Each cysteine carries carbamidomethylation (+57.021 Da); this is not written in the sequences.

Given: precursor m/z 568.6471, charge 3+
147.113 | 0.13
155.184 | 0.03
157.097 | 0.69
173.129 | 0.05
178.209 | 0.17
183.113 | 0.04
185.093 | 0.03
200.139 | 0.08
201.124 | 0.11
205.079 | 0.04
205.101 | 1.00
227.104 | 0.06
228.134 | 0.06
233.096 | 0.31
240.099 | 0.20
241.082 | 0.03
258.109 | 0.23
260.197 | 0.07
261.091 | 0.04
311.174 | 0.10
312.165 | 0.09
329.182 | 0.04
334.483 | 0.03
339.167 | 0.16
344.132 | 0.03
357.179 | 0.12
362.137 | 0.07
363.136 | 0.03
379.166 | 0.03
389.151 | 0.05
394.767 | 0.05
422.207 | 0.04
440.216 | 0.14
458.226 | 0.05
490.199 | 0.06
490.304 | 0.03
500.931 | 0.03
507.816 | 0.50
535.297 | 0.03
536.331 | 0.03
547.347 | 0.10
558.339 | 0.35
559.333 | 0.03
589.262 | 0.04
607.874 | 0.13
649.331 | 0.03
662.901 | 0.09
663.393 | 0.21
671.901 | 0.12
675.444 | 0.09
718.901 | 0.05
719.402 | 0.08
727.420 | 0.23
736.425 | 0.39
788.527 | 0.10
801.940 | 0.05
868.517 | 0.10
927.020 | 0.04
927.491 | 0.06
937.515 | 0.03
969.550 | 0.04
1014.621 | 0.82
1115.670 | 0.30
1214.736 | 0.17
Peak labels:
- 147.113: y1 +K
- 260.197: y2 +L
- 547.347: y5 +SSI
- 675.444: y6 +K
- 788.527: y7 +L
- 394.767: y7^2+
- 1014.621: y9 +PE
- 507.816: y9^2+
- 1115.670: y10 +T
- 558.339: y10^2+
- 1214.736: y11 +V
- 607.874: y11^2+
- 671.901: y12^2+ +Q
- 736.425: y13^2+ +E
- 801.940: y14^2+ +M
- 233.096: b2 +TM
- 362.137: b3 +E
- 490.199: b4 +Q
- 589.262: b5 +V
- 662.901: y12-18^2+
- 663.393: y12-17^2+
- 727.420: y13-18^2+
- 344.132: b3-18
- 205.101: a2
- 173.129: int(VT-28)
- 183.113: int(VT-18)
- 200.139: int(QV-28)
- 201.124: int(VT)
- 227.104: int(PE)
- 228.134: int(QV)
- 240.099: int(EQ-18)
- 258.109: int(EQ)
- 261.091: int(ME)
- 311.174: int(QVT-18)
- 329.182: int(QVT)
- 339.167: int(EQV-18)
- 357.179: int(EQV)
- 389.151: int(MEQ)
- 458.226: int(EQVT)
Leading candidate: TMEQVTPELKSSILK
Estimated confidence: 0.99
Chemical formula: C74H130N18O25S; Mass error: +1.1 ppm

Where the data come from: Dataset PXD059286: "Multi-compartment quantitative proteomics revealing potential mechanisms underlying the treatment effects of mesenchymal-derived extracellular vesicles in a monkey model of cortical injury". Sample organism: Macaca mulatta. Digestion enzyme: trypsin. Measured on Orbitrap Fusion Lumos (HCD).